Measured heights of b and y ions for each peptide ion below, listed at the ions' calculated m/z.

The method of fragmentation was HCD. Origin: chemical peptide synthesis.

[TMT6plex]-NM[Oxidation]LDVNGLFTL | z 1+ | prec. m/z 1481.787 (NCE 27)
344.213  0.120 <b1>
491.249  0.170 <b2>
604.333  0.260 <b3>
719.360  0.930 <b4>
818.428  0.730 <b5>
932.471  0.540 <b6>
989.492  0.250 <b7>
1102.576  1.000 <b8>
1249.645  0.830 <b9>
1350.693  0.430 <b10>

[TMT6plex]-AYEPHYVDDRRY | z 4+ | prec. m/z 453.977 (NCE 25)
247.645  0.110 <y3 2+>
301.207  0.020 <b1>
305.159  1.000 <y4 2+>
375.181  0.020 <y8 3+>
407.532  0.320 <y9 3+>
412.206  0.030 <y6 2+>
414.216  0.130 <b5 2+>
464.271  0.070 <b2>
493.738  0.190 <y7 2+>
495.748  0.070 <b6 2+>
545.282  0.020 <b7 2+>
562.268  0.100 <y8 2+>
593.313  0.270 <b3>
602.795  0.490 <b8 2+>
610.794  0.070 <y9 2+>
660.309  0.030 <b9 2+>
690.366  0.040 <b4>

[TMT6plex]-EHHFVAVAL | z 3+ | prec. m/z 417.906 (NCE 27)
132.102  0.230 <y1>
203.139  0.100 <y2>
317.169  0.170 <b3 2+>
359.213  0.010 <b1>
390.703  0.370 <b4 2+>
440.237  0.470 <b5 2+>
475.756  1.000 <b6 2+>
496.272  0.060 <b2>
525.290  0.180 <b7 2+>
560.809  0.050 <b8 2+>
633.331  0.050 <b3>
780.399  0.010 <b4>

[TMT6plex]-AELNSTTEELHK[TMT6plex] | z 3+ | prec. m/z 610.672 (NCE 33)
257.171  0.570 <y2 2+>
301.207  0.050 <b1>
313.713  0.200 <y3 2+>
376.276  0.800 <y1>
378.234  0.100 <y4 2+>
430.250  0.130 <b2>
442.756  0.040 <y5 2+>
493.279  0.040 <y6 2+>
513.335  1.000 <y2>
543.334  0.150 <b3>
626.419  0.300 <y3>
657.377  0.250 <b4>
744.409  0.200 <b5>
755.461  0.180 <y4>
845.457  0.220 <b6>
884.504  0.120 <y5>
946.504  0.090 <b7>
985.552  0.100 <y6>
1075.547  0.120 <b8>
1204.589  0.250 <b9>
1317.674  0.130 <b10>